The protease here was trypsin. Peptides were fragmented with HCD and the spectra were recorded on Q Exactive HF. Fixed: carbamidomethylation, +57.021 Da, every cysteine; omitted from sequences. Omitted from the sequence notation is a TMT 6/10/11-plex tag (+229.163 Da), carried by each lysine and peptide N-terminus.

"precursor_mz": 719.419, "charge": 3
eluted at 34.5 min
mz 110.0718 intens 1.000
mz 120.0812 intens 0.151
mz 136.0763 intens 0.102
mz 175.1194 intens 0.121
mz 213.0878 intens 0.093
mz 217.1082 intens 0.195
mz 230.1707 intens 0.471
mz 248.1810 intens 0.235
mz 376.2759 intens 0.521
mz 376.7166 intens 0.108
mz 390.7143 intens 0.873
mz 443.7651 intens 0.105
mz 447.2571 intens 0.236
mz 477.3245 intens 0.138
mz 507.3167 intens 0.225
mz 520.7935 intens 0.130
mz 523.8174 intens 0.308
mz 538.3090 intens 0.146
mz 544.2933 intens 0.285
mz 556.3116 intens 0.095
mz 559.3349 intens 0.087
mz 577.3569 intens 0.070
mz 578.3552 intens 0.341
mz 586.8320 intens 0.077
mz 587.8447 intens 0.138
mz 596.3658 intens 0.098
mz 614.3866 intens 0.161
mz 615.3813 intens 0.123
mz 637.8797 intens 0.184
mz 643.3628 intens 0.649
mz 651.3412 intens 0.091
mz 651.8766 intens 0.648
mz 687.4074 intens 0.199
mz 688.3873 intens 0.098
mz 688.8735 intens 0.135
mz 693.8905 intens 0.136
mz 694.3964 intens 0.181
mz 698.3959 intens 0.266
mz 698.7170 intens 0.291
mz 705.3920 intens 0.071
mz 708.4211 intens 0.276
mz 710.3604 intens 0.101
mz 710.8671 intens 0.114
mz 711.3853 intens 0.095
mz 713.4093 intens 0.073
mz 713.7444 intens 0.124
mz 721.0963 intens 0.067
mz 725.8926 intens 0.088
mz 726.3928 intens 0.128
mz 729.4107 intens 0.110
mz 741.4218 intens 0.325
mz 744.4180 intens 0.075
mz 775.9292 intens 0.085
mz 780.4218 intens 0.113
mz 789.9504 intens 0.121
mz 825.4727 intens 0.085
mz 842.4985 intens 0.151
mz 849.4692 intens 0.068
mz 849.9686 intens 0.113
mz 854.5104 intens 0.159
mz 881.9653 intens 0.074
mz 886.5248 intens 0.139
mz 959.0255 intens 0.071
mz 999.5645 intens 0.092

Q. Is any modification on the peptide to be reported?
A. Nope.

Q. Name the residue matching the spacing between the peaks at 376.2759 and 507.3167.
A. Subtraction gives 131.0408, which matches the residue mass of methionine (M) (131.0405).

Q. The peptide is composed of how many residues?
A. The peptide has 14 residues.

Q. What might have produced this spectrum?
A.
* KVTGSDAGQLYAMK | almost certain

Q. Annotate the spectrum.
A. 136.0763: immonium Y, 230.1707: cleaved tag, 376.2759: y1, 507.3167: y2, 523.8174: b6++, 559.3349: b7++, 578.3552: y3, 587.8447: b8++, 643.3628: b9-NH3++, 651.8766: b9++, 708.4211: b10++, 713.4093: precursor-H2O+++, 713.7444: precursor-NH3+++, 741.4218: y4, 789.9504: b11++, 825.4727: b12++, 854.5104: y5
Likely interfering peptide: GGAEVHIFAPDVPQM(+15.99)HVIDHTK, charge 4, m/z 718.89; its peaks: 477.3245: y2, 544.2933: b4, 614.3866: y3, 729.4107: y4, 780.4218: b6, 842.4985: y5